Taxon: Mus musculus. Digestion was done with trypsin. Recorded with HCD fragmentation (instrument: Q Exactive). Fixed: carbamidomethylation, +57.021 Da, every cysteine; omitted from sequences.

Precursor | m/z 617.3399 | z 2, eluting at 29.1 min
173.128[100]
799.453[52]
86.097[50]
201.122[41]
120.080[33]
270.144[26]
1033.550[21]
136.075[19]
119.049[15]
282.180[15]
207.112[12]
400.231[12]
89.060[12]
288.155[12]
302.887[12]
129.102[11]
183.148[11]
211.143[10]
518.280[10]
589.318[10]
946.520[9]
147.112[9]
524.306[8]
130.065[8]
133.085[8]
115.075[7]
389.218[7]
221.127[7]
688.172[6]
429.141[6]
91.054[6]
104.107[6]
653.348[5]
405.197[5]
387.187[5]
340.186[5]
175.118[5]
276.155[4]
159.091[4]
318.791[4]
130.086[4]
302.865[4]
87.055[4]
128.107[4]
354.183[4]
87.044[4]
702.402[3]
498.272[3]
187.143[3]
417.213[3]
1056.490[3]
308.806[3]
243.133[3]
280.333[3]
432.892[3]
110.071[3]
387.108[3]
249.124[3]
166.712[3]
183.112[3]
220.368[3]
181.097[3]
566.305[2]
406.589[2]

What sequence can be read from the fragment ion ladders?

Precursor neutral mass is 1232.665 Da (m/z 617.3399, charge state 2+).

The y ions, taken from the C-terminus, build up from water plus a proton (19.018):
y1 147.112: +128.094 = K
y2 276.155: +129.043 = E
y3 405.197: +129.042 = E
y4 518.280: +113.083 = L/I
y5 589.318: +71.038 = A
y6 702.402: +113.084 = L/I
y7 799.453: +97.051 = P
y8 946.520: +147.067 = F
y9 1033.550: +87.030 = S
The last y ion falls 200.12 short of MH+, which corresponds to possibly L/I + S, or T + V (order not shown)

Reading from the N-terminal end, the b series starts at a proton (1.007):
b2 201.122: +200.115 = possibly L/I + S, or T + V (order not shown)
b3 288.155: +87.033 = S

Together the steps give [gap 200.115]SFPLALEEK, with each open stretch written as its mass. L stands for leucine or isoleucine, which have the same mass.

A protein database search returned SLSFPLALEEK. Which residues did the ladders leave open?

200.115 = SL (calculated 200.116)
Calculated mass 1232.665 Da; observed 1232.665 Da.

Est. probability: 99%
What each peak is:
* 173.128 = a2
* 799.453 = y7
* 86.097 = imm. L/I
* 201.122 = b2
* 120.080 = imm. F
* 270.144 = b3-H2O
* 1033.550 = y9
* 282.180 = int PLA
* 400.231 = y7^2+
* 288.155 = b3
* 129.102 = y1-H2O
* 183.148 = int PL-CO
* 211.143 = int PL
* 518.280 = y4
* 589.318 = y5
* 946.520 = y8
* 147.112 = y1
* 524.306 = int PLALE
* 653.348 = int PLALEE
* 405.197 = y3
* 387.187 = y3-H2O
* 276.155 = y2
* 130.086 = y1-NH3
* 702.402 = y6
* 417.213 = b4-H2O
* 243.133 = int LE
* 183.112 = b2-H2O